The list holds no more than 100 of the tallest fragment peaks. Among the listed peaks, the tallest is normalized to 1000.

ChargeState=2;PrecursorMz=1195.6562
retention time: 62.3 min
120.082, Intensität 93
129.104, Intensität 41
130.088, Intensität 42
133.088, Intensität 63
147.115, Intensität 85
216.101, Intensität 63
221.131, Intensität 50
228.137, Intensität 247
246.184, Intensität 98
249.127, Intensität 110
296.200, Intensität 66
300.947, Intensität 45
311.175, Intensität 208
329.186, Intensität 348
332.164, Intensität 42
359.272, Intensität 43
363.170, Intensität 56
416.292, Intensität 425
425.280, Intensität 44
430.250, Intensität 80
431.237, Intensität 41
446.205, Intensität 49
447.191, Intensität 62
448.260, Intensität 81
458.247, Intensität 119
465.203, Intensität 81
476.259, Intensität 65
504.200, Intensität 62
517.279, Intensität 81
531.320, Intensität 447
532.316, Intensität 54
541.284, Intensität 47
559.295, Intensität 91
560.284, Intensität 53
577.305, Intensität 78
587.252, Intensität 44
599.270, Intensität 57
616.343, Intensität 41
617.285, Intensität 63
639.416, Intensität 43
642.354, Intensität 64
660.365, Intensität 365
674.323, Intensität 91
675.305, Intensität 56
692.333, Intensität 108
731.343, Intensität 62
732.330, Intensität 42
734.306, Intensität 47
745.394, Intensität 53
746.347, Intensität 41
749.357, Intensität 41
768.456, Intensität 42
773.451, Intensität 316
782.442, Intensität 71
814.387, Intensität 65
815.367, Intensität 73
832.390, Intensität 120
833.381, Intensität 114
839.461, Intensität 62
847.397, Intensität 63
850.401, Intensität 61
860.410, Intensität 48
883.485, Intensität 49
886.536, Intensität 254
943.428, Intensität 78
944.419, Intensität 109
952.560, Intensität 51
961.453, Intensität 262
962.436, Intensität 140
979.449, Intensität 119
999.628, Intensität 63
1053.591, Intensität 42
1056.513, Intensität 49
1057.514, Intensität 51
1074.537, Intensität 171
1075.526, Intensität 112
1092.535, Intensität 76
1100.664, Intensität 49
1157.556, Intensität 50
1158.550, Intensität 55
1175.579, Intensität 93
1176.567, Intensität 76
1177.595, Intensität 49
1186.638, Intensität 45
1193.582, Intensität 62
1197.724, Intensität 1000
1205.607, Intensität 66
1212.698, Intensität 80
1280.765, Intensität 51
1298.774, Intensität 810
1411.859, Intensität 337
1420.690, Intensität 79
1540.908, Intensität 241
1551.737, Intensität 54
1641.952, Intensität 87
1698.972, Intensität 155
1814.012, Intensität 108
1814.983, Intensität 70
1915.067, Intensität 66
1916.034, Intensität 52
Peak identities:
- 147.12: y1 +K
- 246.18: y2 +V
- 359.27: y3 +I
- 416.29: y4 +G
- 531.32: y5 +N(deam)
- 660.37: y6 +E
- 773.45: y7 +I
- 886.54: y8 +L
- 999.63: y9 +L
- 1100.66: y10 +T
- 1197.72: y11 +P
- 1298.77: y12 +T
- 1411.86: y13 +I
- 1540.91: y14 +E
- 1641.95: y15 +T
- 1698.97: y16 +G
- 1814.01: y17 +D
- 1915.07: y18 +T
- 228.14: b2 +LN
- 329.19: b3 +T
- 476.26: b4 +F
- 577.31: b5 +T
- 692.33: b6 +D
- 749.36: b7 +G
- 850.40: b8 +T
- 979.45: b9 +E
- 1092.54: b10 +I
- 1193.58: b11 +T
- 129.10: y1-H2O
- 130.09: y1-NH3
- 642.35: y6-H2O
- 1280.77: y12-H2O
- 311.18: b3-H2O
- 458.25: b4-H2O
- 559.30: b5-H2O
- 560.28: b5-NH3
- 674.32: b6-H2O
- 675.31: b6-NH3
- 731.34: b7-H2O
- 732.33: b7-NH3
- 832.39: b8-H2O
- 833.38: b8-NH3
- 1175.58: b11-H2O
- 1176.57: b11-NH3
- 448.26: a4
- 1186.64: parent-H2O 2+
- 216.10: internal-NT
- 221.13: internal-TF-CO
- 249.13: internal-TF
- 363.17: internal-NTF
- 425.28: internal-PTLL
- 465.20: internal-TFTD
- 120.08: Imm-F
Possible identities:
1. LNTFTDGTEITPTLLIEN(deam)GIVK - 0.99
Elemental formula: C107H176N24O37
Backbone bonds with an ion: 20 of 21
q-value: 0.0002
From protein: Large ribosomal subunit protein uL15 (rplO, A0AB35G061)
Residues: 80-101
Species: Leuconostoc gelidum
Observed mass: 2389.298 Da
Order taken from the database: L1-N2

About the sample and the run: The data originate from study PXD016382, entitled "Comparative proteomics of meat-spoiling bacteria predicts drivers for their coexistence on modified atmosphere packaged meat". Sample conditions: material: bacterial cells; medium: meat simulation medium; time: exponential growth phase. The protease here was trypsin. For these measurements the instrument was Q Exactive HF-X and fragmentation was done by HCD.